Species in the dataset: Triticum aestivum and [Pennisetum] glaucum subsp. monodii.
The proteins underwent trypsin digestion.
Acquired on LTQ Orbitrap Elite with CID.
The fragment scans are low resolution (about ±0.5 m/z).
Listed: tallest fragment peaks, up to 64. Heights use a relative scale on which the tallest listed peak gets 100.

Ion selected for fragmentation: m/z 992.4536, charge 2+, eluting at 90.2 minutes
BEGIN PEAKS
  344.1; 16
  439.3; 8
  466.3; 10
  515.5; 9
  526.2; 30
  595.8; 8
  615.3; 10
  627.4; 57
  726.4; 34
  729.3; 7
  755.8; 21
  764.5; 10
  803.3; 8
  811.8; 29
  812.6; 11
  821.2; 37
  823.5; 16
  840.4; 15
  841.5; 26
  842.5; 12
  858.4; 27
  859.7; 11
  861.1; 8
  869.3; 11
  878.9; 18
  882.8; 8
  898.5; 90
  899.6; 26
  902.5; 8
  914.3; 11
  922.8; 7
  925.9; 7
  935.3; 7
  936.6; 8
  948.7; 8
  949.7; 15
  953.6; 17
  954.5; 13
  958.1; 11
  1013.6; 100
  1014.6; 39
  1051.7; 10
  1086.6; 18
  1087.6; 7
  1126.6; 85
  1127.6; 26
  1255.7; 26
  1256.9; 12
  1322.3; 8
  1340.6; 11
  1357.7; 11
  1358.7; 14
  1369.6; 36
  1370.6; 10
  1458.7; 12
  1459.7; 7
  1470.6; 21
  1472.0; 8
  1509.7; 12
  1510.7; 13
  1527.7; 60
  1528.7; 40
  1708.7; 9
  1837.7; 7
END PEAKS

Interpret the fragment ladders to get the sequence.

With m/z 992.4536 and charge 2+, the precursor has a neutral mass of 1982.893 Da.

y ions, from the C-terminus, starting at water plus a proton (19.018):
y? 526.2: +507.2 = an unassigned stretch
y? 627.4: +101.2 = T
y? 726.4: +99.0 = V
y? 841.5: +115.1 = D
y? 898.5: +57.0 = G
y? 1013.6: +115.1 = D
y? 1126.6: +113.0 = L/I
y? 1255.7: +129.1 = E
y? 1369.6: +113.9 = N
y? 1470.6: +101.0 = T
y? 1527.7: +57.1 = G
Remainder from the last y ion to MH+: 456.2 = an unassigned stretch

The b series is read from the N-terminus and starts from a proton (1.007):
b? 344.1: +343.1 = an unassigned stretch
b? 615.3: +271.2 = a gap consistent with D + R
b? 729.3: +114.0 = N
b? 858.4: +129.1 = E
b? 1086.6: +228.2 = a gap consistent with D + L/I, or E + V, or M + P, or N + N
b? 1357.7: +271.1 = a gap consistent with D + R
b? 1458.7: +101.0 = T
b? 1708.7: +250.0 = a gap consistent with C + F, or C + M(+15.99), or H + L/I, or S + Y
b? 1837.7: +129.0 = E
Difference between MH+ less water and the last b ion: 128.2 = K/Q

Joining the ladders at b 344.1 and y 1527.7: 113.1 = L/I

From these steps alone: {343.1}LGTNELDGDVT{250.0}E(K/Q). Leu and Ile weigh the same, so both are written L.

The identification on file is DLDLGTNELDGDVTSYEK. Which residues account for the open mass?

343.1 Da is DLD, whose residues add up to 343.138.
250.0 Da is SY, whose residues add up to 250.095.
Peptide mass: 1982.896 Da (calculated).

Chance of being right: 0.99
Fragment assignments: 344.1 b3; 439.3 y3 or b4-H2O; 526.2 y4; 615.3 b6; 627.4 y5; 726.4 y6; 729.3 b7; 764.5 y14²⁺; 821.2 y15²⁺; 823.5 y7-H2O; 840.4 b8-H2O; 841.5 y7; 842.5 y7 isotope; 858.4 b8; 898.5 y8; 899.6 y8 isotope; 925.9 y17-H2O²⁺; 935.3 y17²⁺; 1013.6 y9; 1014.6 y9 isotope; 1086.6 b10; 1087.6 b10 isotope; 1126.6 y10; 1127.6 y10 isotope; 1255.7 y11; 1340.6 b13-NH3; 1357.7 b13; 1369.6 y12; 1370.6 y12 isotope; 1458.7 b14; 1459.7 b14 isotope; 1470.6 y13; 1509.7 y14-H2O; 1527.7 y14; 1528.7 y14 isotope; 1708.7 b16; 1837.7 b17